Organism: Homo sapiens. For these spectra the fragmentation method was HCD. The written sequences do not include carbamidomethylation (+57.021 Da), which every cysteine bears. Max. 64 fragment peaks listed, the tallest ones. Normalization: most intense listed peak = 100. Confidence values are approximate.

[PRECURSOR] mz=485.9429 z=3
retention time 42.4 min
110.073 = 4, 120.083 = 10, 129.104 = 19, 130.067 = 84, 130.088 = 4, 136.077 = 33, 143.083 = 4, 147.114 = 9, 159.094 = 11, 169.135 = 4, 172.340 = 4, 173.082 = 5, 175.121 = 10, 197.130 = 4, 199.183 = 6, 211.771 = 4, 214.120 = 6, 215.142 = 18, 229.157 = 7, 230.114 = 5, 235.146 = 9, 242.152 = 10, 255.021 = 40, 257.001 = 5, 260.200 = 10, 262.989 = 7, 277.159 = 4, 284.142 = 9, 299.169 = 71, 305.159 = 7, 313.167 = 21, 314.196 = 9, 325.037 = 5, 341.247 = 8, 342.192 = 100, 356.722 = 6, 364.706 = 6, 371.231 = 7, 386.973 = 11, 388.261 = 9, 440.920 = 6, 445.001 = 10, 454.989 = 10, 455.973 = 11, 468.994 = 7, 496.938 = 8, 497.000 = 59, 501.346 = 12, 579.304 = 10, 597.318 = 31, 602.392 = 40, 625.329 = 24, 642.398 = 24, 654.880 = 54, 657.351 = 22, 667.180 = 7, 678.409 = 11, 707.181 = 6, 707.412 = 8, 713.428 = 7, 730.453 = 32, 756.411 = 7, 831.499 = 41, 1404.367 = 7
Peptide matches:
1. RGQPWTQTLQLK (confidence 99%)
PTMs: none
Chemical formula: C65H106N20O18
Precursor mass error: +5.1 ppm
Matched intensity: 34%
Bond coverage: 8 of 11
Protein's organism: Homo sapiens
Stretches of unproven order: R1-Q3, P4-W5
What each peak is:
ion	m/z
y1-H2O	129.104
y1-NH3	130.088
y1	147.114
immonium W	159.094
y2	260.200
b5++	313.167
a3	314.196
b3	342.192
y6-H2O++	356.722
y3-NH3	371.231
y3	388.261
y4	501.346
y5	602.392
b5	625.329
y6-NH3	713.428
y6	730.453
y7	831.499